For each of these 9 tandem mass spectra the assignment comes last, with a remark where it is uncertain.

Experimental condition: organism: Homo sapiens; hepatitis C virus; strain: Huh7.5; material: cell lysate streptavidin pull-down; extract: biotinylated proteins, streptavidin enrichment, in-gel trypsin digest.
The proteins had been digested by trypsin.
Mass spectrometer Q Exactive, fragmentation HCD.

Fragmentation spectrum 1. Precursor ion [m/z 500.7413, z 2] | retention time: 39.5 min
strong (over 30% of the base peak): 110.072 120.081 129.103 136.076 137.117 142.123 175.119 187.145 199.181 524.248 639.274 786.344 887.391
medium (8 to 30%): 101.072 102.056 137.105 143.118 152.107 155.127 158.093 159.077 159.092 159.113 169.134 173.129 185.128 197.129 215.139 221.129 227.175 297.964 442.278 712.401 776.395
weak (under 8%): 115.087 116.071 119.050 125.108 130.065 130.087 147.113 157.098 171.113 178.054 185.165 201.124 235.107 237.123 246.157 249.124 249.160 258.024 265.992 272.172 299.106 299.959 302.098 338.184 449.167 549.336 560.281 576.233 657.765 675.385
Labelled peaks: 175.119 [y1], 338.184 [y2], 524.248 [y3], 639.274 [y4], 786.344 [y5], 887.391 [y6], 215.139 [b2], 158.093 [y1-NH3], 197.129 [b2-H2O], 187.145 [a2], 221.129 [internal TF-CO], 249.124 [internal TF], 302.098 [internal DE(+57.02)], 449.167 [internal FDE(+57.02)], 120.081 [F immonium], 136.076 [Y immonium]
Top hit: LTFDE(+57.02)YR 75%

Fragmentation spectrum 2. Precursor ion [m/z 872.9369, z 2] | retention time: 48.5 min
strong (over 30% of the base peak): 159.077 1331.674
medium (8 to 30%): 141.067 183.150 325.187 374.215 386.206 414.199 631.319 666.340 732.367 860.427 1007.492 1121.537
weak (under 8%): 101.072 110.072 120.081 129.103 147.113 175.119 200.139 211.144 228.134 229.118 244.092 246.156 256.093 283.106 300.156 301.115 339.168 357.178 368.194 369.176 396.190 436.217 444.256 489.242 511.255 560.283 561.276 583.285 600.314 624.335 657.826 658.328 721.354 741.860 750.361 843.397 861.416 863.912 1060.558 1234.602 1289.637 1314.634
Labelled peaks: 175.119 [y1], 246.156 [y2], 374.215 [y3], 489.242 [y4], 560.283 [y5], 631.319 [y6], 732.367 [y7], 860.427 [y8], 1007.492 [y9], 1121.537 [y10], 561.276 [y10++], 1331.674 [y12], 666.340 [y12++], 228.134 [b3], 414.199 [b4], 511.255 [b5], 624.335 [b6], 843.397 [y8-NH3], 1314.634 [y12-NH3], 657.826 [y12-NH3++], 750.361 [y13-H2O++], 396.190 [b4-H2O], 721.354 [b7-NH3], 200.139 [a3], 386.206 [a4], 183.150 [internal PI-CO], 211.144 [internal PI], 244.092 [internal DQ], 300.156 [internal LE(+57.02)], 325.187 [internal PIN], 339.168 [internal GLE(+57.02)-H2O], 357.178 [internal GLE(+57.02)], 600.314 [internal PINFQ], 101.072 [Q immonium], 120.081 [F immonium], 658.328 [y12-NH3++ iso1]
Top hit: GGLE(+57.02)PINFQTAADQAR 90%
Precursor mass error: +3.0 ppm

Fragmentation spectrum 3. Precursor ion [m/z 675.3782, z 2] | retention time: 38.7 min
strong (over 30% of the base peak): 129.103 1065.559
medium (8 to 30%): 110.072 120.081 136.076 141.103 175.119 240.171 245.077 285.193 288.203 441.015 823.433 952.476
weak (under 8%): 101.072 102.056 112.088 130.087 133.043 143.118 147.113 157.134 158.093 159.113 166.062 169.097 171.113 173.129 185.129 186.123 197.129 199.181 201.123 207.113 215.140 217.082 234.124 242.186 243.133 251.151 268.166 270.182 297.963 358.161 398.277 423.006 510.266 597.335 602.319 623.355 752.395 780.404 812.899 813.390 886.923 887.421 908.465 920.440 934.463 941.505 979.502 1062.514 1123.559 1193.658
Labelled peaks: no ion series assigned
Top hit: not identified

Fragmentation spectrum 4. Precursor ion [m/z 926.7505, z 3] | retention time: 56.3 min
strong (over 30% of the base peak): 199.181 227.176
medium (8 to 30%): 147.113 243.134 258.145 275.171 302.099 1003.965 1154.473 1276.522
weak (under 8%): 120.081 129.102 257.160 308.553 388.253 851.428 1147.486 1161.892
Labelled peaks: 147.113 [y1], 275.171 [y2], 388.253 [y3], 1276.522 [y11], 1003.965 [y18++], 1154.473 [y21++], 227.176 [b2], 129.102 [y1-H2O], 257.160 [y2-H2O], 258.145 [y2-NH3], 199.181 [a2], 243.134 [internal LE], 302.099 [internal EDG], 120.081 [F immonium]
Top hit: LLEDGEDFNLGDALDSSNSMQTIQK + a potassium ion in place of a proton (+37.956 Da) (site open) 40%

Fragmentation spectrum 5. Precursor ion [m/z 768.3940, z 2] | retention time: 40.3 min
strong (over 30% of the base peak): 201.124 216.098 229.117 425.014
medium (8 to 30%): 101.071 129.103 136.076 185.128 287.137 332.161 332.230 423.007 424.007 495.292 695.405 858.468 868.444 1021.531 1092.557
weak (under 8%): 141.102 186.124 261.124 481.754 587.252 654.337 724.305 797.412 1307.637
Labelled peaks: 332.230 [y2], 495.292 [y3], 695.405 [y5], 858.468 [y6], 1021.531 [y7], 1092.557 [y8], 1307.637 [y10], 654.337 [y10++], 229.117 [b2], 129.103 [y1-H2O], 201.124 [a2], 216.098 [internal SQ], 101.071 [Q immonium], 136.076 [Y immonium]
Top hit: DISQAYYTVYK(+57.02)K 75%

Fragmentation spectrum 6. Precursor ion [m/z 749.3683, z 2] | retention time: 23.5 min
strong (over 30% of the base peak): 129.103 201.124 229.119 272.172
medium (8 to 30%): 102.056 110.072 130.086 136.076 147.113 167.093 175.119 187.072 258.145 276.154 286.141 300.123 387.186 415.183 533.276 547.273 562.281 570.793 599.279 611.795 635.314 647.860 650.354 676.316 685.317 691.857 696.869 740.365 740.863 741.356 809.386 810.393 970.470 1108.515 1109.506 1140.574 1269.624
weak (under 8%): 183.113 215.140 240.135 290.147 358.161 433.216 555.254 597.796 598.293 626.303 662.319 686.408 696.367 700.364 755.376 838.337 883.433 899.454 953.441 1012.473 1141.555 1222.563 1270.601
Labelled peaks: 147.113 [y1], 276.154 [y2], 599.279 [y4], 755.376 [y5], 883.433 [y6], 970.470 [y7], 1140.574 [y9], 570.793 [y9++], 1269.624 [y10], 635.314 [y10++], 691.857 [y11++], 229.119 [b2], 358.161 [b3], 415.183 [b4], 899.454 [b8], 547.273 [b9++], 611.795 [b10++], 676.316 [b11++], 129.103 [y1-H2O], 130.086 [y1-NH3], 258.145 [y2-H2O], 387.186 [y3-H2O], 433.216 [y6-H2O++], 953.441 [y7-NH3], 533.276 [y8-H2O++], 562.281 [y9-NH3++], 626.303 [y10-H2O++], 201.124 [a2], 740.365 [precursor-H2O++], 740.863 [precursor-NH3++], 187.072 [internal EG], 102.056 [E immonium], 110.072 [H immonium]
Top hit: DLEGLSQRH(+57.02)EEK 70%; or DLEGLSQRHE(+57.02)EK 5%
These differ only in where the modification sits.

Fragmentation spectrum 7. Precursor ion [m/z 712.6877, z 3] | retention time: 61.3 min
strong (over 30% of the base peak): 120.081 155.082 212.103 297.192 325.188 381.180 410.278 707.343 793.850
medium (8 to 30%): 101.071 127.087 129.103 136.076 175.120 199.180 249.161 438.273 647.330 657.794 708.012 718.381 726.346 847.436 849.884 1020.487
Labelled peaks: 175.120 [y1], 718.381 [y7], 657.794 [y12++], 707.343 [y13++], 849.884 [y16++], 155.082 [b2], 212.103 [b3], 325.188 [b4], 438.273 [b5], 127.087 [a2], 297.192 [a4], 410.278 [a5], 120.081 [F immonium]
Top hit: PGGLLLGDVAPNFEANTTVGR + a potassium ion in place of a proton (+37.956 Da) (site open) 40%

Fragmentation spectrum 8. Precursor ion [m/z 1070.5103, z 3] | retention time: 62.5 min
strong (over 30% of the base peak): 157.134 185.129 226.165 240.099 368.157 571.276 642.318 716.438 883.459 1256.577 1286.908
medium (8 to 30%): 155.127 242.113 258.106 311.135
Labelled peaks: 155.127 [y1], 226.165 [y2], 571.276 [y5], 642.318 [y6], 883.459 [y8], 1256.577 [y11], 185.129 [b2], 157.134 [a2]
Top hit: ALEQQVEEM(+15.99)R(+10.01)TQLEELEDELQATEDAK(+8.01) 90%
Precursor mass error: +1.3 ppm

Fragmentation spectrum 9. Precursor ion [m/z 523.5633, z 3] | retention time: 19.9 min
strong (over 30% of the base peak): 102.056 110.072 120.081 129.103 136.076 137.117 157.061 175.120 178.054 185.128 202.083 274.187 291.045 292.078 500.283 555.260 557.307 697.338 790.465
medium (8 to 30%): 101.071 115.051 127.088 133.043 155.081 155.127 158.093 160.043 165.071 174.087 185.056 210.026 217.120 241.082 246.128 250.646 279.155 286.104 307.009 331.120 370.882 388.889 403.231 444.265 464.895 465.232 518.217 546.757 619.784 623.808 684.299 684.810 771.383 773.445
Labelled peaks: 175.120 [y1], 274.187 [y2], 403.231 [y3], 500.283 [y4], 250.646 [y4++], 557.307 [y5], 279.155 [y5++], 555.260 [y10++], 619.784 [y11++], 684.299 [y12++], 202.083 [b2], 331.120 [b3], 158.093 [y1-NH3], 546.757 [y10-NH3++], 185.056 [b2-NH3], 174.087 [a2], 102.056 [E immonium]
Top hit: SNEEGSEEKGPEVR + a sodium ion in place of a proton (+21.982 Da) (site open) 90%